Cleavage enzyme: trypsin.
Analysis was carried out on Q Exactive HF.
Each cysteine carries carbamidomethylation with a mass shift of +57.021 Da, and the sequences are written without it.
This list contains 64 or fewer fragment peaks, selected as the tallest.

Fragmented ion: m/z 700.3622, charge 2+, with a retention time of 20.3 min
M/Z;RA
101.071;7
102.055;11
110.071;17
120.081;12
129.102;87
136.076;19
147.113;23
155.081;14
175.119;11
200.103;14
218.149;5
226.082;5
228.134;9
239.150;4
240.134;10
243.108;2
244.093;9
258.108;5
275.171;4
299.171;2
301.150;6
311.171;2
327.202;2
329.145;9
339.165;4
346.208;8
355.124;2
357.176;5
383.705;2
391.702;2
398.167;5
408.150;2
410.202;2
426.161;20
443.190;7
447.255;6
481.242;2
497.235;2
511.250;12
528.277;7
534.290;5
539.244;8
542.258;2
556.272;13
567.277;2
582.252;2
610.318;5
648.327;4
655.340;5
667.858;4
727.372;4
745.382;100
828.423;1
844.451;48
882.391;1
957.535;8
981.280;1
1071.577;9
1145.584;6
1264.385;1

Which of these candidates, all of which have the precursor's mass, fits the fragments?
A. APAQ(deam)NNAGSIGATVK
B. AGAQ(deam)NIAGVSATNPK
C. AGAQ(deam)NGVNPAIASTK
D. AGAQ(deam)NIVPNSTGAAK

Option D. Matched b and y ions: 2 for A, 8 for B, 6 for C and 15 for D.

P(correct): 99%
Ion assignments: 147.113 = y(1), 218.149 = y(2), 346.208 = y(4), 447.255 = y(5), 534.290 = y(6), 648.327 = y(7), 745.382 = y(8), 844.451 = y(9), 957.535 = y(10), 1071.577 = y(11), 200.103 = b(3), 329.145 = b(4), 443.190 = b(5), 556.272 = b(6), 655.340 = b(7), 129.102 = y(1)-18, 727.372 = y(8)-18, 426.161 = b(5)-17, 539.244 = b(6)-17, 101.071 = a(2), 301.150 = a(4), 528.277 = a(6), 228.134 = internal-NI, 244.093 = internal-Q(deam)N, 258.108 = internal-GAQ(deam), 311.171 = internal-VPN, 327.202 = internal-NIV, 357.176 = internal-Q(deam)NI